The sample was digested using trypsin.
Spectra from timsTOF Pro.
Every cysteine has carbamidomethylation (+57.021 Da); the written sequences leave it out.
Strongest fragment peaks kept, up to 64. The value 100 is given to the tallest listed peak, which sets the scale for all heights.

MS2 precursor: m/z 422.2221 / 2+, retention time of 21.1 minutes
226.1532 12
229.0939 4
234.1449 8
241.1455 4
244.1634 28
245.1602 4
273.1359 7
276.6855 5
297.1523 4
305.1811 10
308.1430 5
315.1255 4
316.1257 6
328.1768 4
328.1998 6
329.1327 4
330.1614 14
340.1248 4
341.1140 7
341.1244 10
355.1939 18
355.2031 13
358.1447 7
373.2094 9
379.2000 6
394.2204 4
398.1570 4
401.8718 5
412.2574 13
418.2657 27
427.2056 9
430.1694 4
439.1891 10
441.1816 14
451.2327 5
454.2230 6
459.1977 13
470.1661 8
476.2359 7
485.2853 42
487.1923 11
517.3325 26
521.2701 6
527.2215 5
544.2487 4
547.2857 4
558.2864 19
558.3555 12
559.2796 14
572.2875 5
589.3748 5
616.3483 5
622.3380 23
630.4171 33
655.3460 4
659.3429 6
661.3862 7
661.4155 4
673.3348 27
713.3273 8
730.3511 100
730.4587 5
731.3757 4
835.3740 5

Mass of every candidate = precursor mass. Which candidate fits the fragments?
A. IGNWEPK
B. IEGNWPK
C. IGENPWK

The answer is IGNWEPK, option A.

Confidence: secure
Fragment assignments:
- 730.35: y6
- 244.16: y2
- 673.33: y5
- 355.19: y3-H2O
- 559.28: y4
- 226.15: y2-H2O
- 487.19: int GNWE
- 373.21: y3
- 713.33: y6-NH3
- 527.22: int NWEP
- 430.17: int NWE